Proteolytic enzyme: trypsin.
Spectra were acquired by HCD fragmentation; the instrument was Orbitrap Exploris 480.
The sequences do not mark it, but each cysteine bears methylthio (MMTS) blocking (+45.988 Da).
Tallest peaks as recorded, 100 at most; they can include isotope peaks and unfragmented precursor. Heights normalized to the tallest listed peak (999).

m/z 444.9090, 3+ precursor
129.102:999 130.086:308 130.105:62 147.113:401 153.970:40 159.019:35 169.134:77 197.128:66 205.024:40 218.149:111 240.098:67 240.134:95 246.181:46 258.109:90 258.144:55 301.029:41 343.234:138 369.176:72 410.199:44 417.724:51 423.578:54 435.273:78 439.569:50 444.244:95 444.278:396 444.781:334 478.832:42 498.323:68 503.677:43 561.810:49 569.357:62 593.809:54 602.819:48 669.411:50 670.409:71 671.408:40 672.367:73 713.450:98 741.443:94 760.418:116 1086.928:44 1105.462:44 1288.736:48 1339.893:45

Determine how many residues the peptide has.
Number of residues: 11.

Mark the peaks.
129.10 is y1-H2O, 130.09 is y1-NH3, 130.11 is y1-H2O isotope, 147.11 is y1, 240.13 is b2-H2O, 246.18 is y2, 258.14 is b2, 343.23 is y3, 369.18 is b3-NH3, 417.72 is y7++, 423.58 is precursor-CH4SO+++, 593.81 is b10++, 602.82 is y10++

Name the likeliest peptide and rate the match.
1. KEQLSM[Oxidation]EKPVK - 99%